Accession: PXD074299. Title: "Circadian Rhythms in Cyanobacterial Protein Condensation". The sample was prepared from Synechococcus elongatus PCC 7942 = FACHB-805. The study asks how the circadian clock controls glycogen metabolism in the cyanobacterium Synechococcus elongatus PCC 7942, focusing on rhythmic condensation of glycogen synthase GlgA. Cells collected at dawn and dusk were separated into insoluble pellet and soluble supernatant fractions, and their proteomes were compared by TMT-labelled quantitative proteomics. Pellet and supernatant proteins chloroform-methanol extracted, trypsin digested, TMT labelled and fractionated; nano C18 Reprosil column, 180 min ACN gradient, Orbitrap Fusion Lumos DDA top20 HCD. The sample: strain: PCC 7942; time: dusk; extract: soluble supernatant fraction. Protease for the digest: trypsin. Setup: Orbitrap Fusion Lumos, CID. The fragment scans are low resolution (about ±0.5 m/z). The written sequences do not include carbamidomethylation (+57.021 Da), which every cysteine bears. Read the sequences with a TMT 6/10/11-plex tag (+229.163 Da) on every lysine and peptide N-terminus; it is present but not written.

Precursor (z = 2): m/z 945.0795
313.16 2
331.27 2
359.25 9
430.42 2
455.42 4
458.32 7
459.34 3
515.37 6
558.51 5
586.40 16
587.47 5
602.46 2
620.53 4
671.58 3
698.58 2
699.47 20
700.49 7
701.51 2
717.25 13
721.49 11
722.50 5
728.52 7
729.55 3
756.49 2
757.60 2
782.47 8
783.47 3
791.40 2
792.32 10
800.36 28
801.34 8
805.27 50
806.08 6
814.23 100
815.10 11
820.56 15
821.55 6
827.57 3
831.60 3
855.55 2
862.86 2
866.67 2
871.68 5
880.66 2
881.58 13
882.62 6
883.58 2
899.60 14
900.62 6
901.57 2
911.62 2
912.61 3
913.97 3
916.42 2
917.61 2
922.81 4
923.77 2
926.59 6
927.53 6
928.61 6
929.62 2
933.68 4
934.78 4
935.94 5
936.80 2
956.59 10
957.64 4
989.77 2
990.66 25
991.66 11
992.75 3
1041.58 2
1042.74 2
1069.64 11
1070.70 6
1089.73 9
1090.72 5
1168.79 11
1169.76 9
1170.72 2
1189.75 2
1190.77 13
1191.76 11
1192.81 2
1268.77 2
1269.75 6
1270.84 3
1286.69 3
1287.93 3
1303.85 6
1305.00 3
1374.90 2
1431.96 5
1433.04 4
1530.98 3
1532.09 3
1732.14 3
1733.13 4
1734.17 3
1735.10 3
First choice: EVGALTVGIVTKPF
Estimated probability: 0.99
Mods: only the fixed ones
Precursor error: +0.3 ppm
Organism: Synechococcus elongatus
Precursor neutral mass: 1888.144 Da
Termini: one end was not made by the enzyme
Order taken from the database: P13-F14
Ions assigned: 620.53 -> y3, 721.49 -> y4, 820.56 -> y5, 933.68 -> y6, 990.66 -> y7, 1089.73 -> y8, 1190.77 -> y9, 1303.85 -> y10, 1431.96 -> y12, 1530.98 -> y13, 359.25 -> b1, 458.32 -> b2, 515.37 -> b3, 586.40 -> b4, 699.47 -> b5, 800.36 -> b6, 899.60 -> b7, 956.59 -> b8, 1069.64 -> b9, 1168.79 -> b10, 1269.75 -> b11, 814.23 -> b12^2+, 602.46 -> y3-H2O, 782.47 -> b6-H2O, 881.58 -> b7-H2O, 805.27 -> b12-H2O^2+, 331.27 -> a1, 430.42 -> a2, 558.51 -> a4, 671.58 -> a5, 871.68 -> a7, 928.61 -> a8, 587.47 -> b4 iso1, 700.49 -> b5 iso1, 722.50 -> y4 iso1, 801.34 -> b6 iso1, 821.55 -> y5 iso1, 882.62 -> b7-H2O iso1, 900.62 -> b7 iso1, 957.64 -> b8 iso1, 991.66 -> y7 iso1, 1070.70 -> b9 iso1, 1090.72 -> y8 iso1, 1169.76 -> b10 iso1, 1191.76 -> y9 iso1, 1270.84 -> b11 iso1, 1305.00 -> y10 iso1, 1433.04 -> y12 iso1, 1532.09 -> y13 iso1